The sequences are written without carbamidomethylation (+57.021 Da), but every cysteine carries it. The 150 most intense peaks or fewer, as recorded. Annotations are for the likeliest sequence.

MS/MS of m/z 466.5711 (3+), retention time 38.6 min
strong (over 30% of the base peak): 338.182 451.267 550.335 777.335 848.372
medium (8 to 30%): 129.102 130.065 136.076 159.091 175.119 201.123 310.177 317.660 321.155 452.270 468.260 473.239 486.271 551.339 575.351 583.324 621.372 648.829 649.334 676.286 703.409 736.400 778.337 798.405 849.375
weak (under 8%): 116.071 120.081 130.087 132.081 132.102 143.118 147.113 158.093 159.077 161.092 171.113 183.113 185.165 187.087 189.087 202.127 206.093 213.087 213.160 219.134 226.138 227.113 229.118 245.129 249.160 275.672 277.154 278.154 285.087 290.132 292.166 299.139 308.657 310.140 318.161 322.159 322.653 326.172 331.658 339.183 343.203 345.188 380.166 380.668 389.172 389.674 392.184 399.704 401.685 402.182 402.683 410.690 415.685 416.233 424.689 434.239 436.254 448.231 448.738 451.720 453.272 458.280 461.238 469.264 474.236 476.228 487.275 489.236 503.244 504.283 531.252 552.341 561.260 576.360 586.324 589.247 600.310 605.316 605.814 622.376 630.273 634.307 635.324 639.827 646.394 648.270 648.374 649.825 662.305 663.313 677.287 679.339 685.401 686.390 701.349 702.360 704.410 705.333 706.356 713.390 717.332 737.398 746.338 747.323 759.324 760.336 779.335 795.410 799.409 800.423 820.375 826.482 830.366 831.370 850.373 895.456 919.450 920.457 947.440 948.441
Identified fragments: 175.119 (y1) | 338.182 (y2) | 451.267 (y3) | 226.138 (y3²⁺) | 550.335 (y4) | 275.672 (y4²⁺) | 621.372 (y5) | 736.400 (y6) | 605.316 (y9²⁺) | 648.829 (y10²⁺) | 189.087 (b2) | 345.188 (b3) | 476.228 (b4) | 662.305 (b5) | 331.658 (b5²⁺) | 777.335 (b6) | 389.172 (b6²⁺) | 848.372 (b7) | 424.689 (b7²⁺) | 947.440 (b8) | 158.093 (y1-NH3) | 321.155 (y2-NH3) | 434.239 (y3-NH3) | 639.827 (y10-H2O²⁺) | 322.653 (b5-H2O²⁺) | 759.324 (b6-H2O) | 380.166 (b6-H2O²⁺) | 830.366 (b7-H2O) | 415.685 (b7-H2O²⁺) | 161.092 (a2) | 448.231 (a4) | 820.375 (a7) | 919.450 (a8) | 143.118 (AV-CO internal) | 171.113 (AV internal) | 185.165 (VL-CO internal) | 213.160 (VL internal) | 249.160 (LY-CO internal) | 277.154 (LY internal) | 561.260 (SRMW internal) | 136.076 (immonium Y) | 159.091 (immonium W) | 322.159 (y2-NH3 13C) | 339.183 (y2 13C) | 380.668 (b6-H2O²⁺ 13C) | 389.674 (b6²⁺ 13C) | 452.270 (y3 13C) | 453.272 (y3 13C2) | 551.339 (y4 13C) | 552.341 (y4 13C2) | 605.814 (y9²⁺ 13C) | 622.376 (y5 13C) | 649.334 (y10²⁺ 13C) | 663.313 (b5 13C) | 737.398 (y6 13C) | 778.337 (b6 13C) | 779.335 (b6 13C2) | 831.370 (b7-H2O 13C) | 849.375 (b7 13C) | 850.373 (b7 13C2) | 920.457 (a8 13C) | 948.441 (b8 13C)
Best match: TSRMWDAVLYR
Confidence: 99%
Also possible: none close
Mods: none
Calculated mass: 1396.6922 Da
Mass error: -0.5 ppm
Matched intensity: 62%
Cleavages seen: 10 of 10
Residues the ladder does not order: none

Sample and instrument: Recorded for this sample: run type: standard. Fragmentation by HCD. Source: synthetic peptides.